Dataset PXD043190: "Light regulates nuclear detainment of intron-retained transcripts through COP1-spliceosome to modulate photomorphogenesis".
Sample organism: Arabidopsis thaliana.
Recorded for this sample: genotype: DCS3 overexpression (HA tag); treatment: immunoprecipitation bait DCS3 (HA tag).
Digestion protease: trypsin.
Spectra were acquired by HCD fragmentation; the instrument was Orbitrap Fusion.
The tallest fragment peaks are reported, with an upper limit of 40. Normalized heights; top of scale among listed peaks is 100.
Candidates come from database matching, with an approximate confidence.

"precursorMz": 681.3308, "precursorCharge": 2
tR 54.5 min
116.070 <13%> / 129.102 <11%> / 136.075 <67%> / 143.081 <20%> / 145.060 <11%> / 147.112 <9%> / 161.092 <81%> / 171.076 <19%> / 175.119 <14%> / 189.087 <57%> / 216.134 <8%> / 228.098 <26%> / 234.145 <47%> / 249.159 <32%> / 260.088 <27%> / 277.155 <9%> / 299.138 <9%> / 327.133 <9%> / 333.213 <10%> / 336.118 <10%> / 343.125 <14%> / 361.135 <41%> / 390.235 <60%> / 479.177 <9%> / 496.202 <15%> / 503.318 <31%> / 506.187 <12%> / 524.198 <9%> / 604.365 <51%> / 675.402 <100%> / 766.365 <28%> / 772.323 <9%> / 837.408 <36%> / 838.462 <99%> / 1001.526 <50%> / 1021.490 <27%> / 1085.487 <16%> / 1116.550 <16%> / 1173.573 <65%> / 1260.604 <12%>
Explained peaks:
129.102	y1-H2O
136.075	immonium Y
145.060	int SG
147.112	y1
161.092	a2
171.076	b2-H2O
189.087	b2
216.134	y2-H2O
228.098	b3-H2O
234.145	y2
260.088	int SGD
299.138	int YY-CO
327.133	int YY
333.213	y3
336.118	int GDY
343.125	b4-H2O
361.135	b4
390.235	y4
496.202	a5
503.318	y5
506.187	b5-H2O
524.198	b5
604.365	y6
675.402	y7
838.462	y8
1001.526	y9
1116.550	y10
1173.573	y11
1260.604	y12
Sequence: TSGDYYATLGVSK
Estimated confidence: near certain
Other contenders: n/a
Modifications: none
Calculated mass: 1360.6511 Da
Mass error: -2.9 ppm
Explained intensity: 82%
Bonds covered: 12 of 12
Precursor neutral mass: 1360.647 Da
Peptide ends: one end was not made by the enzyme